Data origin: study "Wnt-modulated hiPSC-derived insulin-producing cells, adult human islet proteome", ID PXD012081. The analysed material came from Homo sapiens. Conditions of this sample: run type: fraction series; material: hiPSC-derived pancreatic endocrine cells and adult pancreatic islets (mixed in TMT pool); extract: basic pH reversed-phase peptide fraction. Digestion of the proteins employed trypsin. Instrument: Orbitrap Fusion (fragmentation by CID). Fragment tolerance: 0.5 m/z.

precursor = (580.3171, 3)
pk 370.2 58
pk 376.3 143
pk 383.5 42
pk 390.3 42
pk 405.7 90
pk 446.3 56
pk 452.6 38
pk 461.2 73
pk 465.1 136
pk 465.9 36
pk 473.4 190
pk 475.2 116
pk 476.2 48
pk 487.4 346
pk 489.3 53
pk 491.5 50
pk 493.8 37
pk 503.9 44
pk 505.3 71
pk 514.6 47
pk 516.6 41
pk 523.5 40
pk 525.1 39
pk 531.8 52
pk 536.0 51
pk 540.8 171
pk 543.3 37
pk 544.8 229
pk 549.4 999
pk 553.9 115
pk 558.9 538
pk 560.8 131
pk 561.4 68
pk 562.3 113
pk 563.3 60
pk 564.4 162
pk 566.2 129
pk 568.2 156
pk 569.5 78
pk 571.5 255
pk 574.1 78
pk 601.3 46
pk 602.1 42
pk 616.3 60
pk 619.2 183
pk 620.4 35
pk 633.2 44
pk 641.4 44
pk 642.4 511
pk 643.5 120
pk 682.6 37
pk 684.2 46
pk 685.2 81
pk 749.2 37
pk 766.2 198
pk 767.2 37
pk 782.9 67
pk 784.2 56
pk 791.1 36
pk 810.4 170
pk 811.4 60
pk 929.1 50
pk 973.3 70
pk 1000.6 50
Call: [TMT6plex]-VITVPAYFNDSQR
Probability correct: 0.99
Competing matches: none
Error: +2.4 ppm; Matched intensity: 43%
Marked peaks:
549.4  y9²⁺
642.4  b4
487.4  b7²⁺
766.2  y6
619.2  y5
810.4  b6
465.1  y7²⁺
560.8  b8²⁺
643.5  b4 M+1
405.7  b6²⁺
505.3  y4
811.4  b6 M+1
543.3  b3
767.2  y6 M+1
620.4  y5 M+1